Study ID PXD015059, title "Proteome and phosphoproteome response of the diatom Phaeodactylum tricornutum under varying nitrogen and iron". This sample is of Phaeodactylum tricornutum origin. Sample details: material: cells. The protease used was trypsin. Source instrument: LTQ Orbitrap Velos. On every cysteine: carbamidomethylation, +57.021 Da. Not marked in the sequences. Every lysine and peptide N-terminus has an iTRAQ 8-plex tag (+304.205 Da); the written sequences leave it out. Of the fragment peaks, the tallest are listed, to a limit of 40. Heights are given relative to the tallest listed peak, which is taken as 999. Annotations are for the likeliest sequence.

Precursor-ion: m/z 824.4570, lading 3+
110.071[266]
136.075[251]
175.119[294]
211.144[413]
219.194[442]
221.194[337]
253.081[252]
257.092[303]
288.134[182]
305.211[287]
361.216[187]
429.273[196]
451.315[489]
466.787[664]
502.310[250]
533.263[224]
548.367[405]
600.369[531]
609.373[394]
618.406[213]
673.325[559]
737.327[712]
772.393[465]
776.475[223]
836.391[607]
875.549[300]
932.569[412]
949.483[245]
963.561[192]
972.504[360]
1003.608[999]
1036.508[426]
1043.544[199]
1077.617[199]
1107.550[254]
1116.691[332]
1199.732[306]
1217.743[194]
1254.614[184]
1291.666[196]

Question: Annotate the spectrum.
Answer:
- y1 +R, 175.119
- y3 +SV, 361.216
- y5 +GD, 533.263
- y7 +GM[+15.9949], 737.327
- y8 +V, 836.391
- y9 +L, 949.483
- y10 +S, 1036.508
- y11 +A, 1107.550
- y12 +F, 1254.614
- b3 +VTI, 618.406
- b5 +GT, 776.475
- b6 +V, 875.549
- b7 +G, 932.569
- b8 +A, 1003.608
- b9 +L, 1116.691
- b10 +T, 1217.743
- y7-CH4SO, 673.325
- y8-CH4SO, 772.393
- y10-CH4SO, 972.504
- y11-CH4SO, 1043.544
- y13-CH4SO, 1291.666
- b10-H2O, 1199.732
- intact tag, 305.211

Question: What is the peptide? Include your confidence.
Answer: VTIGTVGALTFASLVGM[+15.9949]GDSVR
P(correct): 99%

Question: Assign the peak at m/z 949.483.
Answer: What appears at m/z 949.483 is y9, namely the last 9 residues (LVGMGDSVR), charge 1+.

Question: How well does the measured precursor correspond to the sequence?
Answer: Against the calculated m/z of 824.4542, the error is +3.4 ppm.

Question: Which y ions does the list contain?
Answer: y1, y3, y5, y7, y8, y9, y10, y11 and y12.

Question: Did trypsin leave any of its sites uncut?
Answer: None were missed.